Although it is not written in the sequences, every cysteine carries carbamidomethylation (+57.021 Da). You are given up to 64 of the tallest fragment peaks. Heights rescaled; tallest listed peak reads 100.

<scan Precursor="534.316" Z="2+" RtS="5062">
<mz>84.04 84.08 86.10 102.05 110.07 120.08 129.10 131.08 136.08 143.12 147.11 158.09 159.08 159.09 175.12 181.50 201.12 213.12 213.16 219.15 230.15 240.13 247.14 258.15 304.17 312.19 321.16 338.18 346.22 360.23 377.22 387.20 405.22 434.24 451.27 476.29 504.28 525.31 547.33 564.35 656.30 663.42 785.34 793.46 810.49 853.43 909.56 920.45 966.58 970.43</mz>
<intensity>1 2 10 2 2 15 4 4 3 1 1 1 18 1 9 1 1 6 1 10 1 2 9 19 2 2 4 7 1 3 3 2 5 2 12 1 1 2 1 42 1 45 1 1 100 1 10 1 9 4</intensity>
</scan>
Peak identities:
y_1 175.12
y_2 338.18
y_3 451.27
y_4 564.35
y_5 663.42
y_6 810.49
y_7 909.56
y_8 966.58
b_2 159.08
b_3 258.15
b_4 405.22
b_5 504.28
y_1-NH3 158.09
y_2-NH3 321.16
y_3-NH3 434.24
y_4-NH3 547.33
y_6-NH3 793.46
b_3-H2O 240.13
b_4-H2O 387.20
a_2 131.08
a_3 230.15
a_4 377.22
a_5 476.29
precursor-H2O²⁺ 525.31
internal-VL 213.16
internal-VF-CO 219.15
internal-VF 247.14
internal-GVF 304.17
internal-VFV 346.22
internal-FVL 360.23
imm L/I 86.10
imm F 120.08
imm Y 136.08
Possible peptides: {"TGVFVLLYR": "99%"}
Formula: C52H82N12O12 | Share of listed intensity explained: 91% | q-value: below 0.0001 | Organism: Toxoplasma gondii | Measured neutral mass: 1066.617 Da

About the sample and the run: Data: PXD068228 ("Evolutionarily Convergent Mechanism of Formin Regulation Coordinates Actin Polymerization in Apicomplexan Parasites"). Taxon: Toxoplasma gondii ME49. Recorded for this sample: strain: ME49; extract: in-gel tryptic digest. Proteolysis was carried out with trypsin. The peptides were measured on Orbitrap Eclipse.